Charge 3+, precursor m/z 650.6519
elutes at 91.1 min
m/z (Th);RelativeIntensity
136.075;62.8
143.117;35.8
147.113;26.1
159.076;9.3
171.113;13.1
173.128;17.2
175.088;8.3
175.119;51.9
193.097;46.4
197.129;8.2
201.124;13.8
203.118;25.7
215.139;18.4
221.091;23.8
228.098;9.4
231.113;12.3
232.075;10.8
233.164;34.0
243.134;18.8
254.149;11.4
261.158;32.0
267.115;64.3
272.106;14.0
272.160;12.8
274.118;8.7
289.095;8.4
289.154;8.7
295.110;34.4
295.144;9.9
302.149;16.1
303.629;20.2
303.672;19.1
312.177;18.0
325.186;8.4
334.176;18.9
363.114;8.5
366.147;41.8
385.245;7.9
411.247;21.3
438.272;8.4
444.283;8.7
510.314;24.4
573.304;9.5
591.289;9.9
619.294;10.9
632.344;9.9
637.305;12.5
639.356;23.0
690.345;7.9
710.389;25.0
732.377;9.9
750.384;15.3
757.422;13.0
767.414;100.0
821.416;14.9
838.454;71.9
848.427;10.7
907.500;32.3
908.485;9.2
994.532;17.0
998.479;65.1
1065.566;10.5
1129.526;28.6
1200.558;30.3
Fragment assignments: y1 +R at 175.119, y2 +H at 312.177, y3 +V at 411.247, y4 +V at 510.314, y5 +E at 639.356, y6 +A at 710.389, y7 +G at 767.414, y8 +A at 838.454, y9 +C[Carbamidomethyl] at 998.479, y10 +M at 1129.526, y11 +A at 1200.558, b2 +M[Oxidation]F at 295.110, b3 +A at 366.147, b6 +ASL at 637.305, b7 +L at 750.384, b8 +A at 821.416, b2-CH4SO at 231.113, b3-CH4SO at 302.149, b6-CH4SO at 573.304, b6-H2O at 619.294, b7-H2O at 732.377, b8-CH4SO at 757.422, a2 at 267.115, internal AS at 159.076, internal SL-CO at 173.128, internal SL at 201.124, internal C[Carbamidomethyl]A at 232.075, internal ASL-H2O at 254.149, internal ASL at 272.160, internal C[Carbamidomethyl]AG at 289.095, internal AMC[Carbamidomethyl] at 363.114, internal ASLL at 385.245
Possible sequences:
- M[Oxidation]FAASLLAMC[Carbamidomethyl]AGAEVVHR (99%)
Modifications: oxidation on M1 and carbamidomethylation on C10
Chemical formula: C83H136N24O24S3
Monoisotopic mass: 1948.9321 Da
Share of listed intensity explained: 58%
Protein match: Ubiquinol-cytochrome c reductase complex assembly factor 6 (UQCC6, Q69YU5)
Neutral mass: 1948.934 Da

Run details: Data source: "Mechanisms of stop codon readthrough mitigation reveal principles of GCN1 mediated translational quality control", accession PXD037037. The study's record names Caenorhabditis elegans and Homo sapiens. Digestion was done with trypsin. Mass spectrometer Q Exactive HF, fragmentation HCD.